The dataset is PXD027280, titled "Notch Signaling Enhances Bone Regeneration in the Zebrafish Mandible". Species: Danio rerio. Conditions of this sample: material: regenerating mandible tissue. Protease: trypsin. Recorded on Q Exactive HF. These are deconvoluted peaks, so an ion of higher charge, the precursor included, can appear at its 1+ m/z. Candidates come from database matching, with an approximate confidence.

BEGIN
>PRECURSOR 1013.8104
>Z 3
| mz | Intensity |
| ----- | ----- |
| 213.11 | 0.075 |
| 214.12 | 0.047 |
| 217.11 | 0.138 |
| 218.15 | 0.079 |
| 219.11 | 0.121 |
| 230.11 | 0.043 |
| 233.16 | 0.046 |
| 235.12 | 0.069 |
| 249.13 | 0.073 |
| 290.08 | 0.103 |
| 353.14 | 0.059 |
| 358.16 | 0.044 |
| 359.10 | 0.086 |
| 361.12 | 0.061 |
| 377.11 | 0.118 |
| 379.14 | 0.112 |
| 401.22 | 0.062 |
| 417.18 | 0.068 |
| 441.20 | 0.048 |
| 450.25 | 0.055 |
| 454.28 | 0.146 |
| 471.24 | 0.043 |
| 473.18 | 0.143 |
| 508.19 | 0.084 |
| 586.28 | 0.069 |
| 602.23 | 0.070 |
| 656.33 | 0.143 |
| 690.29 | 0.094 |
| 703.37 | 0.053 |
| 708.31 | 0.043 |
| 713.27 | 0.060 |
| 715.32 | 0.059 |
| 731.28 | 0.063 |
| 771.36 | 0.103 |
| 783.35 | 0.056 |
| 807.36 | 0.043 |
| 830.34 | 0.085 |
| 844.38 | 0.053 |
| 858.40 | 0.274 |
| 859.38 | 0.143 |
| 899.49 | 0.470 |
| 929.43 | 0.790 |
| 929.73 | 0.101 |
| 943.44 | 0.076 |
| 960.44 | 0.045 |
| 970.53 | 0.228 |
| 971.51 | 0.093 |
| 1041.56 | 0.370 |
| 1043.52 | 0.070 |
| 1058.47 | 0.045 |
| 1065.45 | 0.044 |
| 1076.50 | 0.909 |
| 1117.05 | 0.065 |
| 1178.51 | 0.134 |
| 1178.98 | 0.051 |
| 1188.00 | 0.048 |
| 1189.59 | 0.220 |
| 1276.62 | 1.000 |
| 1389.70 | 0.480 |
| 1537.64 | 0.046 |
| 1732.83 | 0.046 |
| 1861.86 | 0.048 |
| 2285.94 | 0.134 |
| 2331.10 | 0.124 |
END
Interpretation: FAC[+57.0215]ESIVEELEDDIISLFASDSDHVAK (99%)
Modified residues: carbamidomethylation on C3
Formula: C132H203N31O49S
Theoretical neutral mass: 3038.4067 Da
Bonds covered: 19 of 26
Taxon: Danio rerio
Observed mass: 3038.409 Da
Peak labels:
218.15: y2
219.11: b2
290.08: int(C[+57.0215]E)
358.16: int(VEE)
359.10: int(C[+57.0215]ES-H2O)
377.11: int(C[+57.0215]ES)
379.14: b3
454.28: y4
471.24: int(IVEE)
508.19: b4
656.33: y6
690.29: b6-H2O
708.31: b6
771.36: y7
807.36: b7
858.40: y8
929.43: y9
1065.45: b9
1076.50: y10
1189.59: y11
1276.62: y12
1389.70: y13
1537.64: b13
1732.83: y16
1861.86: y17